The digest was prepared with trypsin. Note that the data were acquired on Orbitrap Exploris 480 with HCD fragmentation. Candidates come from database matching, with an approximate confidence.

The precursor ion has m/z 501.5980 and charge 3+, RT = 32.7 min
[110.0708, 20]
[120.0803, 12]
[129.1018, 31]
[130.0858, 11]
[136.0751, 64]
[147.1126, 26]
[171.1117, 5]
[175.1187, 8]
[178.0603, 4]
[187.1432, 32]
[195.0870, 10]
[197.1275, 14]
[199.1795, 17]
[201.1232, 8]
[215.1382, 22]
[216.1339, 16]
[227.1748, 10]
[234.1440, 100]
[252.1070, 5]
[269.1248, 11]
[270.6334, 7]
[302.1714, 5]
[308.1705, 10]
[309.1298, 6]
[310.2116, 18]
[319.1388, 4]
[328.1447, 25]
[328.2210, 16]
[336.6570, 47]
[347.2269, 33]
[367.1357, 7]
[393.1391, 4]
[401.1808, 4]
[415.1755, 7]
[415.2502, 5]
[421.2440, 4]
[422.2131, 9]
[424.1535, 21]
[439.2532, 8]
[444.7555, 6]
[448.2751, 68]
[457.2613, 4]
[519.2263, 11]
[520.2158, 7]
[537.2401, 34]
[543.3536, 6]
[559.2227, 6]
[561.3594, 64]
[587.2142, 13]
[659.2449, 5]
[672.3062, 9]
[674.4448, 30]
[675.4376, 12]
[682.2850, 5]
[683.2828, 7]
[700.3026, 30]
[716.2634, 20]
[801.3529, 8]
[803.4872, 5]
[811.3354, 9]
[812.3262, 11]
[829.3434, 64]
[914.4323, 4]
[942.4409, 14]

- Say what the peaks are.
  y1 (147.1126) | y2 (234.1440) | y3 (347.2269) | y4 (448.2751) | y5 (561.3594) | y6 (674.4448) | y7 (803.4872) | b2 (171.1117) | b3 (308.1705) | b4 (422.2131) | b5 (537.2401) | b5(2+) (269.1248) | b6 (700.3026) | b7 (829.3434) | b7(2+) (415.1755) | y1-H2O (129.1018) | y1-NH3 (130.0858) | y2-H2O (216.1339) | y5-H2O (543.3536) | b5-H2O (519.2263) | b5-NH3 (520.2158) | b6-H2O (682.2850) | b6-NH3 (683.2828) | b7-H2O (811.3354) | b7-NH3 (812.3262) | a6 (672.3062) | a7 (801.3529) | IT-CO internal (187.1432) | GH internal (195.0870) | IT-H2O internal (197.1275) | II-CO internal (199.1795) | IS internal (201.1232) | IT internal (215.1382) | II internal (227.1748) | HN internal (252.1070) | TIS internal (302.1714) | GHN internal (309.1298) | IIT-H2O internal (310.2116) | IIT internal (328.2210) | HND internal (367.1357) | NDY internal (393.1391) | GHND internal (424.1535) | EIIT internal (457.2613) | immonium H (110.0708) | immonium Y (136.0751)

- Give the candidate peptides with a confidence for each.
  IGHNDYEIITISK
Assignment confidence: high, 99%
Not ruled out: -

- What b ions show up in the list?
  b2, b3, b4, b5, b6 and b7.

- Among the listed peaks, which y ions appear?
  y1, y2, y3, y4, y5, y6 and y7.

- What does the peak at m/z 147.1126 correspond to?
  Identity of m/z 147.1126: y1 - the last residue (K), charge 1+.